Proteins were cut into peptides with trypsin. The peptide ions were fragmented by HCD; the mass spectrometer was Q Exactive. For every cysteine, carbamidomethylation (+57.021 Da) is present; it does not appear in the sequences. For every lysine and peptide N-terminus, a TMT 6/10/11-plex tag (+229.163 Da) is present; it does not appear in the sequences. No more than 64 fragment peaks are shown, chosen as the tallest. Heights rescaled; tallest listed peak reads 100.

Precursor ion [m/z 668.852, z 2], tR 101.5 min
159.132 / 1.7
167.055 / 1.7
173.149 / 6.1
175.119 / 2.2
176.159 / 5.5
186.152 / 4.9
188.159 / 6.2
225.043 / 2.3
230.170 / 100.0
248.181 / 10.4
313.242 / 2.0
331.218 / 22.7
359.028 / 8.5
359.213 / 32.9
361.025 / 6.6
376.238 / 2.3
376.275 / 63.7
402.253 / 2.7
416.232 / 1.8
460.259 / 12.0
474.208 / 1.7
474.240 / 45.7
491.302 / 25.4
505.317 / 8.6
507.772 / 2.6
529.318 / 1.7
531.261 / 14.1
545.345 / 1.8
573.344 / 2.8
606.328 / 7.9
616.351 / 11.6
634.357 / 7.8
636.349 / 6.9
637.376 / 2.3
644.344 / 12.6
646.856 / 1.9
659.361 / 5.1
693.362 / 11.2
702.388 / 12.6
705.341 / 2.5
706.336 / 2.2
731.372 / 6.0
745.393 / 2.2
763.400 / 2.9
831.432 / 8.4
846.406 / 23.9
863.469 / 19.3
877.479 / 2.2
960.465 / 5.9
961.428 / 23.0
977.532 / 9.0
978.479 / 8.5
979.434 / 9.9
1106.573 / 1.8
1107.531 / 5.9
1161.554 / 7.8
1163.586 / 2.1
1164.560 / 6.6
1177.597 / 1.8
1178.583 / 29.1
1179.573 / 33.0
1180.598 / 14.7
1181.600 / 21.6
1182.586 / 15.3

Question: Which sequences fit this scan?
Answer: EDGLSDDK
Estimated probability: 99%
Lower-ranked matches: none close

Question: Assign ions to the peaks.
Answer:
376.275: y1 +K
491.302: y2 +D
606.328: y3 +D
693.362: y4 +S
863.469: y6 +GL
359.213: b1 +E
474.240: b2 +D
531.261: b3 +G
644.344: b4 +L
731.372: b5 +S
846.406: b6 +D
961.428: b7 +D
331.218: a1
616.351: a4
230.170: whole tag

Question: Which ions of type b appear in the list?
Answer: b1, b2, b3, b4, b5, b6 and b7.

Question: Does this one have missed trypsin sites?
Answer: It has none.

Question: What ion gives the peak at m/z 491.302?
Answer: m/z 491.302 is y2: the last 2 residues (DK), charge 1+.

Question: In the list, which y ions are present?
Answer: y1, y2, y3, y4 and y6.